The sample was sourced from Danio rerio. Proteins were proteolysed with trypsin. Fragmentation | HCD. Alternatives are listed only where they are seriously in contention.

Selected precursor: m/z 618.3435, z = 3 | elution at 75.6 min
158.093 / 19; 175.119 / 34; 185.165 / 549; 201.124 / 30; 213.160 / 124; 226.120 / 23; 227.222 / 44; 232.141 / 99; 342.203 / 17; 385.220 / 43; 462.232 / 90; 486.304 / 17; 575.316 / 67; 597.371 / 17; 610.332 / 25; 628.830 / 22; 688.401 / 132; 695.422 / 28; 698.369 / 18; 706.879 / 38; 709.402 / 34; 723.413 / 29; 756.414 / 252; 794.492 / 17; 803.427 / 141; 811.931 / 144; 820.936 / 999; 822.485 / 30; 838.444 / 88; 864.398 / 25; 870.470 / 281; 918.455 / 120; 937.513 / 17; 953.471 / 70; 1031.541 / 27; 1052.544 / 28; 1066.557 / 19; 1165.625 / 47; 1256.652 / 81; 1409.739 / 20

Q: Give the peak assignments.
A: 158.093: y(1)-NH3, 175.119: y(1), 185.165: a(2), 213.160: b(2), 226.120: int(PQ), 232.141: y(2), 342.203: b(3), 385.220: int(EVR), 462.232: y(4), 575.316: y(5), 597.371: b(5), 628.830: y(11)++, 688.401: y(6), 698.369: y(12)-NH3++, 706.879: y(12)++, 756.414: y(13)++, 794.492: a(7), 803.427: y(7), 811.931: y(14)-H2O++, 820.936: y(14)++, 822.485: b(7), 870.470: y(15)++, 918.455: y(8), 1031.541: y(9), 1165.625: b(10), 1256.652: y(11)

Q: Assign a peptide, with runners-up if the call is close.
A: LVEVRPQIN[Deamidated]DLLTEGR
Match confidence: 0.99

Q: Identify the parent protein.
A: Importin subunit beta-1 (kpnb1, A0A0R4IMZ8), residues 836 to 851.

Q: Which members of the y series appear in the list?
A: y1, y2, y4, y5, y6, y7, y8, y9, y11, y12, y13, y14 and y15.

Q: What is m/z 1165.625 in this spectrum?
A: For m/z 1165.625, the assignment is b(10): the first 10 residues (LVEVRPQIND), charge 1+.